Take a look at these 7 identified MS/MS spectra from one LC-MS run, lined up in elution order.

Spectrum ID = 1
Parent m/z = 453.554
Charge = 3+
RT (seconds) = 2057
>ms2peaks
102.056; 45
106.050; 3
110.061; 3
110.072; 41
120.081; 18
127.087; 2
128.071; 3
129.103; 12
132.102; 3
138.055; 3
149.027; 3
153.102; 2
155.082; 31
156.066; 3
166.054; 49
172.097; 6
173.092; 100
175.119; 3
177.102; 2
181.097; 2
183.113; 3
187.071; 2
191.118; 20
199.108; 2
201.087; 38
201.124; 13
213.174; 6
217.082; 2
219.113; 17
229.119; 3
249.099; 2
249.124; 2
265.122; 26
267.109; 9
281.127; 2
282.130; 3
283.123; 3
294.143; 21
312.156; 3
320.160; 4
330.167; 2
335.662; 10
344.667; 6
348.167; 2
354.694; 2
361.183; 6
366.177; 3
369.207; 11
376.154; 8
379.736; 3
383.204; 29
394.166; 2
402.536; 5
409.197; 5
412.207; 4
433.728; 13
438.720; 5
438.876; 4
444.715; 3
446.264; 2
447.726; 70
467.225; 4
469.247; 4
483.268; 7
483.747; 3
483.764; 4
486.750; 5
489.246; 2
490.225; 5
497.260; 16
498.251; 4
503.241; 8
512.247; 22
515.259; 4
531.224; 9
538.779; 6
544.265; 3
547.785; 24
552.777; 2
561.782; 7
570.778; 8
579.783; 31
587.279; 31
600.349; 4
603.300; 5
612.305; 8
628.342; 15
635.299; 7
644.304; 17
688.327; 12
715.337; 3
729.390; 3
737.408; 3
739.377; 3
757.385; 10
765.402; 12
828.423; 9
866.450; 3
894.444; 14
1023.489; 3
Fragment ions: {"y1 +M[Oxidation]": 166.05, "y2 +V": 265.12, "y3 +E": 394.17, "y4 +H": 531.22, "y8^2": 486.75, "y9^2 +D": 544.27, "y10^2 +A": 579.78, "b2 +AE": 201.09, "b6": 644.30, "b7 +A": 715.34, "b8 +I": 828.42, "y2-CH4SO": 201.12, "y3-CH4SO": 330.17, "y3-H2O": 376.15, "y4-CH4SO": 467.23, "y10-CH4SO^2": 547.79, "y10-H2O^2": 570.78, "y11-H2O^2": 635.30, "a2": 173.09, "int HEV-H2O": 348.17, "int HEV": 366.18, "immonium E": 102.06, "immonium H": 110.07}
Peptide matches:
1) AEADRTAIHEVM[Oxidation] (prob. 0.99)

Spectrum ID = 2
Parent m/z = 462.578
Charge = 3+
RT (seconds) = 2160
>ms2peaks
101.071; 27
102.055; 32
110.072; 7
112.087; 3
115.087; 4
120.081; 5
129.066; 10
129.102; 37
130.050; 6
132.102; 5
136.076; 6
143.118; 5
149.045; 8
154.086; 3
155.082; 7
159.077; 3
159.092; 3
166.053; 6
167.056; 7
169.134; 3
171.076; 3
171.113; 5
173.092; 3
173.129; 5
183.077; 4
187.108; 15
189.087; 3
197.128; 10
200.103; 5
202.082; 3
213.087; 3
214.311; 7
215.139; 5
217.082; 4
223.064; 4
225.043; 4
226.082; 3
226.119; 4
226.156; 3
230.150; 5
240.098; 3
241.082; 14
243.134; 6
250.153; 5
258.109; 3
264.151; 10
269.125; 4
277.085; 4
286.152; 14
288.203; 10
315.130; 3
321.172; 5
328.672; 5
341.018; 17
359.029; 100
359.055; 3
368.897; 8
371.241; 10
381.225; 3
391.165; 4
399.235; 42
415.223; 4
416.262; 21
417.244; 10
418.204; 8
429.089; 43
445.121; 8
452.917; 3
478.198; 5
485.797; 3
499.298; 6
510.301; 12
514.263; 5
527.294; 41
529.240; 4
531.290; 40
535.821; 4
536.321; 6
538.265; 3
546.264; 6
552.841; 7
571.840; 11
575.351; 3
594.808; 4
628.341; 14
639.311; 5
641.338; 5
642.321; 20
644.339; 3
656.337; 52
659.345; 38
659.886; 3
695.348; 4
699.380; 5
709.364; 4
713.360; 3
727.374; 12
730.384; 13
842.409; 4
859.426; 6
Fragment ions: {"y1 +L": 132.10, "y2 +R": 288.20, "y3 +E": 417.24, "y4 +N": 531.29, "y5 +Q": 659.35, "y6 +A": 730.38, "y7 +E": 859.43, "b2 +RE": 286.15, "b3 +L": 399.24, "b4 +Q": 527.29, "b4^2": 264.15, "b5 +E": 656.34, "b5^2": 328.67, "b6 +A": 727.37, "y4-NH3": 514.26, "y5-H2O": 641.34, "y5-NH3": 642.32, "y5-H2O^2": 321.17, "y6-NH3": 713.36, "y7-NH3": 842.41, "b2-NH3": 269.13, "b3-H2O": 381.23, "b5-NH3": 639.31, "b6-H2O": 709.36, "a3": 371.24, "a4": 499.30, "a5": 628.34, "a6": 699.38, "immonium Q": 101.07, "immonium E": 102.06, "immonium R-NH3": 112.09}
Peptide matches:
1) RELQEAQNERL (prob. 0.99)

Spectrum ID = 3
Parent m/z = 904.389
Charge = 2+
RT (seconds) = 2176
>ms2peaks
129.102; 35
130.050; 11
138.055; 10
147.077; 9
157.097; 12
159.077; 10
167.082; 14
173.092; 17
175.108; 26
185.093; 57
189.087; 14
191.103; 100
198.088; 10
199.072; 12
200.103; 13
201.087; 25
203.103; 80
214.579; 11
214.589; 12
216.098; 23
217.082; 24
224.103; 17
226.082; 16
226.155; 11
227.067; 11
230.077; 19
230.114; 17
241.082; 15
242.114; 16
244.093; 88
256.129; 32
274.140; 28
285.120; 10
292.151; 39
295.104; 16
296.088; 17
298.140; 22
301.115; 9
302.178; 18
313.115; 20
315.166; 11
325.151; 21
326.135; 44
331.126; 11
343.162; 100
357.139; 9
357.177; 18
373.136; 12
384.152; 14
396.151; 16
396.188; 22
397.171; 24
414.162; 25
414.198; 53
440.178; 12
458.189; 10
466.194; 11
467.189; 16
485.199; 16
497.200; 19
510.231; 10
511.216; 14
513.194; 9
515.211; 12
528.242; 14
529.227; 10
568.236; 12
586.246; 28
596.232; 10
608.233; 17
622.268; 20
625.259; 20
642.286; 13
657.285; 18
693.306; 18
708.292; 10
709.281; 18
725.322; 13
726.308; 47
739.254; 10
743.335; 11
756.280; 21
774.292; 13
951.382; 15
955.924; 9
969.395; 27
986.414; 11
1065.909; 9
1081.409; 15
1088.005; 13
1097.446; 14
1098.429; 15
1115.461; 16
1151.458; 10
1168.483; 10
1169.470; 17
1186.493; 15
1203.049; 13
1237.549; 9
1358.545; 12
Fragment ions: {"y2 +TA": 191.10, "y3 +T": 292.15, "y7": 622.27, "y8 +A": 693.31, "b2 +QD": 244.09, "b3 +V": 343.16, "b4 +A": 414.20, "b5 +N": 528.24, "b6 +N": 642.29, "b7 +T": 743.34, "b9 +NE": 986.41, "b10 +E": 1115.46, "b11 +A": 1186.49, "b13 +GD": 1358.55, "y2-H2O": 173.09, "y3-H2O": 274.14, "b2-H2O": 226.08, "b2-NH3": 227.07, "b3-H2O": 325.15, "b3-NH3": 326.14, "b4-H2O": 396.19, "b4-NH3": 397.17, "b5-H2O": 510.23, "b5-NH3": 511.22, "b6-NH3": 625.26, "b7-H2O": 725.32, "b7-NH3": 726.31, "b9-NH3": 969.40, "b10-H2O": 1097.45, "b10-NH3": 1098.43, "b11-H2O": 1168.48, "b11-NH3": 1169.47, "a2": 216.10, "a3": 315.17, "int GT": 159.08, "int TT-CO": 175.11, "int TT-H2O": 185.09, "int EA": 201.09, "int TT": 203.10, "int GDG": 230.08, "int AGDG": 301.12, "int GDGT": 331.13, "int NEE": 373.14}
Peptide matches:
1) QDVANNTNEEAGDGTTTA (prob. 0.99)

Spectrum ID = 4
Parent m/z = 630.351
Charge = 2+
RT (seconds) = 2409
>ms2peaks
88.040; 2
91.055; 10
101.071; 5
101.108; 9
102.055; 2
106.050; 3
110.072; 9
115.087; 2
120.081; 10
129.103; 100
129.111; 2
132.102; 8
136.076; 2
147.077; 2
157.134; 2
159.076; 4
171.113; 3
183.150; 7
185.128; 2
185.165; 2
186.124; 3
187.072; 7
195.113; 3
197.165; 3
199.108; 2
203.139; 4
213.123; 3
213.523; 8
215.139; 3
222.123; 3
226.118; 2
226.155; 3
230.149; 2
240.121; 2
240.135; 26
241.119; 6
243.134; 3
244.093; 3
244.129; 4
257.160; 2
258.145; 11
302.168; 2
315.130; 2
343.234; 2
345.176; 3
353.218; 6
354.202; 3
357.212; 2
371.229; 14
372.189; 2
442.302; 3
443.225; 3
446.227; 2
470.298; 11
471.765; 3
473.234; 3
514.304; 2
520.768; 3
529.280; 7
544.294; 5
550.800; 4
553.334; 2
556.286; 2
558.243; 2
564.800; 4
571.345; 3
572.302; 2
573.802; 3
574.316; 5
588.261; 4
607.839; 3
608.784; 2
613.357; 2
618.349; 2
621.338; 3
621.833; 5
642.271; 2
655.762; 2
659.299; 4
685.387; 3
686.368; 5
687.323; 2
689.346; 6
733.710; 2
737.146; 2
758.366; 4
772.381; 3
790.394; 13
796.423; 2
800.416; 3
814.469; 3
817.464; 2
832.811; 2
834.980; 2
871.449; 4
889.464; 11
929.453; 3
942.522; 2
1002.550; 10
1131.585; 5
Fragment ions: {"y1 +L": 132.10, "y2 +A": 203.14, "y4 +QD": 446.23, "y5 +K": 574.32, "y6 +D": 689.35, "y6^2": 345.18, "y7 +T": 790.39, "y8 +V": 889.46, "y9 +I": 1002.55, "y10 +E": 1131.59, "b2 +KE": 258.15, "b3 +I": 371.23, "b4 +V": 470.30, "b5 +T": 571.35, "b6 +D": 686.37, "b7 +K": 814.47, "b8 +Q": 942.52, "b8^2": 471.77, "b9^2 +D": 529.28, "b10^2 +A": 564.80, "y2-H2O": 185.13, "y7-H2O": 772.38, "y8-H2O": 871.45, "b2-H2O": 240.14, "b2-NH3": 241.12, "b3-H2O": 353.22, "b3-NH3": 354.20, "b5-H2O": 553.33, "b9-NH3^2": 520.77, "b10-NH3^2": 556.29, "a1": 101.11, "a2": 230.15, "a3": 343.23, "a4": 442.30, "precursor-H2O^2": 621.34, "precursor-NH3^2": 621.83, "int DA-CO": 159.08, "int DA": 187.07, "int EI-CO": 215.14, "int EI": 243.13, "int QD": 244.09, "int DK": 244.13, "int KQ": 257.16, "int QDA": 315.13, "int DKQ": 372.19, "int KQDA": 443.23, "int TDKQ": 473.23, "immonium D": 88.04, "immonium Q": 101.07, "immonium E": 102.06}
Peptide matches:
1) KEIVTDKQDAL (prob. 0.99)

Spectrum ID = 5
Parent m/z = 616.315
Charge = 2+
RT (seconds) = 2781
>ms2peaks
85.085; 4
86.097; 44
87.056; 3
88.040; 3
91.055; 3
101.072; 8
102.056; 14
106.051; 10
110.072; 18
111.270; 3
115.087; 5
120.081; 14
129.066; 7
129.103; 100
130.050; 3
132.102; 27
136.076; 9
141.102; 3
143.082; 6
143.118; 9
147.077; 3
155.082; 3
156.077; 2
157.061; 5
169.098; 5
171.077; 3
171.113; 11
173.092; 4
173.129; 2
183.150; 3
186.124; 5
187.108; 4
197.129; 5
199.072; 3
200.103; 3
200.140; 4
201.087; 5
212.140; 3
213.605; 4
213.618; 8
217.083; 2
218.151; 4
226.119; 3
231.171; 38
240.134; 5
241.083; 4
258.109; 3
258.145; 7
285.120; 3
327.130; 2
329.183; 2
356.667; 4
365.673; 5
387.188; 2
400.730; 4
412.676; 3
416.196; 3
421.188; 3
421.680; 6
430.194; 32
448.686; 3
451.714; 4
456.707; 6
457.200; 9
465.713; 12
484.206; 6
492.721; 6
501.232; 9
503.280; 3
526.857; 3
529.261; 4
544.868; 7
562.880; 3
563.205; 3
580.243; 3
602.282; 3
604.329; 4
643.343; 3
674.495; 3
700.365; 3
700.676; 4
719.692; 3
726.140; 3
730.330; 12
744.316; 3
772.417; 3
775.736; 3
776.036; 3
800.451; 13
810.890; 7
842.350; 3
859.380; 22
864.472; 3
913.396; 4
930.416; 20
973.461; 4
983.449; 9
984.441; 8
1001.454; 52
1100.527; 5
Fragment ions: {"y1 +L": 132.10, "y2 +V": 231.17, "b2 +KE": 258.15, "b3 +E": 387.19, "b4 +N": 501.23, "b5 +T": 602.28, "b6^2 +Q": 365.67, "b7 +E": 859.38, "b7^2": 430.19, "b8 +A": 930.42, "b8^2": 465.71, "b9 +A": 1001.45, "b10 +V": 1100.53, "b2-H2O": 240.13, "b4-NH3": 484.21, "b6-H2O^2": 356.67, "b7-NH3": 842.35, "b7-H2O^2": 421.19, "b7-NH3^2": 421.68, "b8-NH3": 913.40, "b8-H2O^2": 456.71, "b8-NH3^2": 457.20, "b9-H2O": 983.45, "b9-NH3^2": 492.72, "a9": 973.46, "int AA-CO": 115.09, "int AA": 143.08, "int AV-CO": 143.12, "int AV": 171.11, "int EA-CO": 173.09, "int EA": 201.09, "int QE": 258.11, "immonium L/I": 86.10, "immonium N": 87.06, "immonium Q": 101.07, "immonium E": 102.06}
Peptide matches:
1) KEENTQEAAVL (prob. 0.99)

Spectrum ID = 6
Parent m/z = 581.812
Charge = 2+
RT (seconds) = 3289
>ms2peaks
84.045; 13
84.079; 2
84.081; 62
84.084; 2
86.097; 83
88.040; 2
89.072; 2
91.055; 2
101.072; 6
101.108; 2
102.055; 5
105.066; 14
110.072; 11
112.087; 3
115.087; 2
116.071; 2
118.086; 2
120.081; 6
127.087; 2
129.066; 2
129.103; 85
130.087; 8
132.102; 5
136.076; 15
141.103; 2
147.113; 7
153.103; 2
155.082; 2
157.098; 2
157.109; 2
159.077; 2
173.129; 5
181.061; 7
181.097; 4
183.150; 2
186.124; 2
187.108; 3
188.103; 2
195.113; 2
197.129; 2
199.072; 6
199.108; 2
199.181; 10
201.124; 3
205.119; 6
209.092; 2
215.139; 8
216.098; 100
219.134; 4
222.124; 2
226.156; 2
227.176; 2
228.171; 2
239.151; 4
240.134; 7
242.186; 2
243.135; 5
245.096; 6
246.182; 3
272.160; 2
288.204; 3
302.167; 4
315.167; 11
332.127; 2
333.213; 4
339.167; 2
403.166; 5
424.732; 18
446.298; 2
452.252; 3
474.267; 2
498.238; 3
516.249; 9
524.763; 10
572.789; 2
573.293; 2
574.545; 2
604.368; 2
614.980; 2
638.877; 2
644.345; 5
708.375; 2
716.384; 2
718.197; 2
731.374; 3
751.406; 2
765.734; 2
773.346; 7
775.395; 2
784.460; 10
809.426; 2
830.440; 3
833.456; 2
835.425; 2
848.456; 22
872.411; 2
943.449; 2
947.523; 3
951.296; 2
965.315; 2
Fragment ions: {"y1 +V": 118.09, "y2 +S": 205.12, "y3 +K": 333.21, "y4 +L": 446.30, "y6 +SA": 604.37, "y7 +M[Oxidation]": 751.41, "y8 +P": 848.46, "y8^2": 424.73, "y9 +V": 947.52, "y9^2": 474.27, "b2 +SQ": 216.10, "b3 +V": 315.17, "y2-H2O": 187.11, "y8-CH4SO": 784.46, "y8-H2O": 830.44, "b2-NH3": 199.07, "a2": 188.10, "precursor-NH3^2": 573.29, "int SAL": 272.16, "int PM[Oxidation]S": 332.13, "int PM[Oxidation]SA": 403.17, "int PM[Oxidation]SAL": 516.25, "int PM[Oxidation]SALK": 644.35, "immonium Q-NH3": 84.05, "immonium K-NH3": 84.08, "immonium L/I": 86.10, "immonium Q": 101.07, "immonium K": 101.11}
Peptide matches:
1) SQVPM[Oxidation]SALKSV (prob. 0.99)

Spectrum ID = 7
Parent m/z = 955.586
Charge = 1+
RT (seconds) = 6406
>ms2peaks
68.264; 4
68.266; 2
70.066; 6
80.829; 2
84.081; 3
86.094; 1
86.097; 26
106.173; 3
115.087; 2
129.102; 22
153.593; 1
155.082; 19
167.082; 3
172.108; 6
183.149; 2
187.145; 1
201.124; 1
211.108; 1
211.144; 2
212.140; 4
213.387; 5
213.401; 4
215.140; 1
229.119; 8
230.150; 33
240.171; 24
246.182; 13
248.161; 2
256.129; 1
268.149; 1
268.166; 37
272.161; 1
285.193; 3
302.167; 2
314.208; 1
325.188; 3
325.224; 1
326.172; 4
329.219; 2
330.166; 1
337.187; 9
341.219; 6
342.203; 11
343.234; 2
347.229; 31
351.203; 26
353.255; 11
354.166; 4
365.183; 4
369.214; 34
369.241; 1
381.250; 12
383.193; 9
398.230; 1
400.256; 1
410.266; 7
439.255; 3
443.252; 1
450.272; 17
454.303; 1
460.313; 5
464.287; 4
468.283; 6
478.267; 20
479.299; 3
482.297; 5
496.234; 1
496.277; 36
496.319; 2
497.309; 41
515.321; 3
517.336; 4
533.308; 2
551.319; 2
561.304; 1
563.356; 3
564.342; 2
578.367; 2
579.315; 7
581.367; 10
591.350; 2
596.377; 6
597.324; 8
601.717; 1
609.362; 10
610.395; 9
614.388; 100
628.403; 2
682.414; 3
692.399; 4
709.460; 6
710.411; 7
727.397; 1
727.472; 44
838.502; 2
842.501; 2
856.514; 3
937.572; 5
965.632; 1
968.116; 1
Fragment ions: {"y2 +KV": 246.18, "y3 +T": 347.23, "y4 +I": 460.31, "y5 +G": 517.34, "y6 +P": 614.39, "y7 +L": 727.47, "y8 +D": 842.50, "b2 +ID": 229.12, "b3 +L": 342.20, "b4 +P": 439.26, "b5 +G": 496.28, "b6 +I": 609.36, "b7 +T": 710.41, "b8 +K": 838.50, "y3-H2O": 329.22, "y6-H2O": 596.38, "y7-H2O": 709.46, "b5-H2O": 478.27, "b6-H2O": 591.35, "b7-H2O": 692.40, "a2": 201.12, "a3": 314.21, "a5": 468.28, "a6": 581.37, "a7": 682.41, "precursor-H2O": 937.57, "int PG": 155.08, "int LP-CO": 183.15, "int IT-CO": 187.15, "int LP": 211.14, "int TK-H2O": 212.14, "int IT": 215.14, "int TK": 230.15, "int LPG": 268.17, "int GIT": 272.16, "int ITK-H2O": 325.22, "int DLP": 326.17, "int ITK": 343.23, "int PGIT": 369.21, "int LPGI": 381.25, "int DLPG": 383.19, "int GITK": 400.26, "int PGITK": 497.31, "immonium P": 70.07, "immonium K-NH3": 84.08, "immonium L/I": 86.10}
Peptide matches:
1) IDLPGITKV (prob. 0.99)

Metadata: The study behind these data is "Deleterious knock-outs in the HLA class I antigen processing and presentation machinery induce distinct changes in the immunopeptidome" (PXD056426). Origin (species): Homo sapiens. HLA-I complexes immunoprecipitated with cross-linked W6/32 antibody from 10^8 cells, C18 desalting, iRT spike-in; Easy-nLC 1200 with 450 mm C18 column, 120 min gradient, Q Exactive HF-X, DDA Top20 and DIA. Recorded for this sample: strain: HAP1; material: cultured cells; extract: HLA class I immunopeptides (W6/32 immunoprecipitation). The peptides under study were measured in the absence of a protease digestion step. Fragmentation mode: HCD.